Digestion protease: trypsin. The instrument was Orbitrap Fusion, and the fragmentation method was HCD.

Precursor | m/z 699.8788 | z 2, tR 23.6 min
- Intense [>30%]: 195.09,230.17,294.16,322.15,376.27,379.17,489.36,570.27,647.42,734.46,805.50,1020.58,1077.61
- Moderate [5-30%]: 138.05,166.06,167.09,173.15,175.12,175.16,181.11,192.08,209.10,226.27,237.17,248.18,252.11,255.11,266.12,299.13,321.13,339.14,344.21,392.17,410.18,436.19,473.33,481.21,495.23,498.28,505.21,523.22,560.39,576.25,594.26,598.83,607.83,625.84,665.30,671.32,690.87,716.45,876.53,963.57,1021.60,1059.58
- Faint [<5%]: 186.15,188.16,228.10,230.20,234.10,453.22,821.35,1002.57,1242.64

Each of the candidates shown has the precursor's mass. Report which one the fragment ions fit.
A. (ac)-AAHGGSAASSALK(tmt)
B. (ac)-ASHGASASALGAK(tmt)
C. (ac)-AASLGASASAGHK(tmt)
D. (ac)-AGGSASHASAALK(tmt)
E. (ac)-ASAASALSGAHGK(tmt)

It is A, (ac)-AAHGGSAASSALK(tmt).

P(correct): 99%
Fragment ions: 376.27 = y1, 489.36 = y2, 560.39 = y3, 647.42 = y4, 734.46 = y5, 805.50 = y6, 876.53 = y7, 963.57 = y8, 1020.58 = y9, 1077.61 = y10, 607.83 = y11 2+, 322.15 = b3, 379.17 = b4, 436.19 = b5, 523.22 = b6, 594.26 = b7, 665.30 = b8, 716.45 = y5-H2O, 1002.57 = y9-H2O, 598.83 = y11-H2O 2+, 505.21 = b6-H2O, 576.25 = b7-H2O, 821.35 = b10-H2O, 294.16 = a3, 495.23 = a6, 690.87 = p-H2O 2+, 167.09 = int HG-CO, 181.11 = int AH-CO, 195.09 = int HG, 209.10 = int AH, 252.11 = int HGG, 266.12 = int AHG, 339.14 = int HGGS, 230.17 = cleaved tag